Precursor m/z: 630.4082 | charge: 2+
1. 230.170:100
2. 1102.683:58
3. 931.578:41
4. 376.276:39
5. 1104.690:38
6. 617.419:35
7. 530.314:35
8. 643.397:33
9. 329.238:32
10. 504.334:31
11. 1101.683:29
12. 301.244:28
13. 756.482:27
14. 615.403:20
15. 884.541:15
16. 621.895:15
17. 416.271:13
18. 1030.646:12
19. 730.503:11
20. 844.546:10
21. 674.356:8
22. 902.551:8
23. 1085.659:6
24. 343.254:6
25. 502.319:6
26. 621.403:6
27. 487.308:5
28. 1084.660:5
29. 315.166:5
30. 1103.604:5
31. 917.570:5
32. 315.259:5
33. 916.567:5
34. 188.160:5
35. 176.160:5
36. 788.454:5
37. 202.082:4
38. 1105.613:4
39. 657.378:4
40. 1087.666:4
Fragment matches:
mz,ion
376.276,y1 +K(tmt)
504.334,y2 +Q
617.419,y3 +L
730.503,y4 +I
844.546,y5 +N
931.578,y6 +S
329.238,b1 +(tmt)-V
416.271,b2 +S
530.314,b3 +N
643.397,b4 +I
756.482,b5 +L
884.541,b6 +Q
487.308,y2-NH3
301.244,a1
502.319,a3
615.403,a4
621.403,prec-H2O^2
621.895,prec-NH3^2
202.082,internal SN
315.166,internal SNI
230.170,cleaved tag
Putative IDs:
- (tmt)-VSNILQK(tmt)	99%
PTMs: a TMT 6/10/11-plex tag on the N-terminus and a TMT 6/10/11-plex tag on K7 | Intensity explained: 70% | Bonds covered: 6 of 6 | Taxon: Drosophila melanogaster

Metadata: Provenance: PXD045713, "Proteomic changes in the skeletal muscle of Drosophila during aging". The biological material was derived from Drosophila melanogaster. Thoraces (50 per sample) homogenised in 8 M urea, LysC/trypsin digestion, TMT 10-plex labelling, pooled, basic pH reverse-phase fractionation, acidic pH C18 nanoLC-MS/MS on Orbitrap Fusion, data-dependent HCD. Experimental condition: run type: fraction series; strain: w1118; material: thorax (skeletal muscle), male; mixed conditions: age 1 week and 8 weeks; fraction: 9. Protein digestion was performed with trypsin. MS2 spectra: HCD, acquired on Orbitrap Fusion.